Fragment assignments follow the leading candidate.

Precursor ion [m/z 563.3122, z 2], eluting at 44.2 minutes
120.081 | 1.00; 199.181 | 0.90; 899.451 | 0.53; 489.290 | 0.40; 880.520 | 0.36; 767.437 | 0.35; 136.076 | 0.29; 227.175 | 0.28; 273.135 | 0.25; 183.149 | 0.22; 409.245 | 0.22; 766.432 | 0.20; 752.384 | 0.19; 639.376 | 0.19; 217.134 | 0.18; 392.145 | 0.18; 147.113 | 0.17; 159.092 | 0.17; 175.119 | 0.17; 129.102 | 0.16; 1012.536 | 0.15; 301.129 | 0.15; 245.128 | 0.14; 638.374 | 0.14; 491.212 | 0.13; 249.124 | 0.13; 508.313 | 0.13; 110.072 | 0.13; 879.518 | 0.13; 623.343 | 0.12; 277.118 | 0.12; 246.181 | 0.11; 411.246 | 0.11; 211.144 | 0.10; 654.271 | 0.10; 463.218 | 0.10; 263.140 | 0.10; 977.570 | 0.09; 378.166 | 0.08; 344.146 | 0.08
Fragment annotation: y1 +K (147.113); y2 +V (246.181); y3 +Y (409.245); y4 +V (508.313); y5 +D (623.343); y6 +E (752.384); y7 +F (899.451); y8 +L (1012.536); b2 +IL (227.175); y1-H2O (129.102); a2 (199.181); int(FE-CO) (249.124); int(VY) (263.140); int(FE) (277.118); int(EDV) (344.146); int(DVY) (378.166); int(FED) (392.145); int(FEDV) (491.212); imm(F) (120.081); imm(Y) (136.076)
Top hit: ILFEDVYVK
Confidence in the match: 0.99
Share of listed intensity explained: 58%
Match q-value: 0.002
Protein match: Pyruvate dehydrogenase E1 component subunit alpha, mitochondrial (PDA1, P16387)
Protein positions: 385-393
Neutral mass: 1124.610 Da
Peptide ends: one end was not made by the enzyme

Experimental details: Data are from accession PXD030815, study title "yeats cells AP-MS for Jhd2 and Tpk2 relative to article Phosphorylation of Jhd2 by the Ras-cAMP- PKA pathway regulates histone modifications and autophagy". Sample organism: Saccharomyces cerevisiae. Yeast grown in YPD to OD600 1.0; bead-beater lysis; anti-FLAG or IgG bead pull-down of tagged bait; on-bead reduction, alkylation, trypsin digestion; C18 desalting; nanoLC (PepMap C18, 70 min gradient) on Q Exactive HF, DDA; Proteome Discoverer search with phosphosites. Experimental condition: material: affinity-purified protein complexes from cell lysate; medium: YPD rich medium; time: grown to OD600 1.0; extract: anti-FLAG or IgG bead affinity purification, on-bead trypsin digest. The proteins had been digested by trypsin. The peptide ions were fragmented by HCD; the mass spectrometer was Q Exactive HF.